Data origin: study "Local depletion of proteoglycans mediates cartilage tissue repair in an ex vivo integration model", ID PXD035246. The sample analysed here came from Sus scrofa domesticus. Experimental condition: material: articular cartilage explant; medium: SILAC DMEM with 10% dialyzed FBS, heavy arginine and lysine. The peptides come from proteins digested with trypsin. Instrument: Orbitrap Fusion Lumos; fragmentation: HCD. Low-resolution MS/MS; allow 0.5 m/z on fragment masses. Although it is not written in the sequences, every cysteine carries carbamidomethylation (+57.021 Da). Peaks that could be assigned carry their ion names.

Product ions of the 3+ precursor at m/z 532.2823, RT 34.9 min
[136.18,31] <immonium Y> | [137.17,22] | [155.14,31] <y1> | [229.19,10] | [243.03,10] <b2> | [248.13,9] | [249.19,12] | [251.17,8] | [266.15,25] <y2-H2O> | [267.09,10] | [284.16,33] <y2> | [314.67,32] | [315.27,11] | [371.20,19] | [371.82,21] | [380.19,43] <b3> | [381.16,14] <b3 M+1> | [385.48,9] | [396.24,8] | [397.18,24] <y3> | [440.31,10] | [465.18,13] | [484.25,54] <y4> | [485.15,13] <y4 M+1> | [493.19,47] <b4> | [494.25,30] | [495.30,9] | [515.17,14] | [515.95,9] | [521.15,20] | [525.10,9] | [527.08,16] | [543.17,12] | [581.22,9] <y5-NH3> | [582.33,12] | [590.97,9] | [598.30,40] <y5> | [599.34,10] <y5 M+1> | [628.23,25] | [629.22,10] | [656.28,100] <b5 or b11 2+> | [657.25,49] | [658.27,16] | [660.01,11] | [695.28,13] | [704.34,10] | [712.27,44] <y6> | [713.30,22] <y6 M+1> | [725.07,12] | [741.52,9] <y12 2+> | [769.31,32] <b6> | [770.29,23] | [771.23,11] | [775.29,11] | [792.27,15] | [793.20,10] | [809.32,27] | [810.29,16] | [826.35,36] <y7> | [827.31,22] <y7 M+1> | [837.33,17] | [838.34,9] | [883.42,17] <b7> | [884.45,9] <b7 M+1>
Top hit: LEHLYLNNNSIEK(+8)
Conf.: 0.99
Other contenders: -
PTMs: a heavy SILAC label on K13; Theoretical neutral mass: 1593.8242 Da; Protein: Proline and arginine rich end leucine rich repeat protein (PRELP, A0A8D0N186); Species: Sus scrofa; Observed mass: 1593.825 Da; Residues the ladder does not order: Y5-L6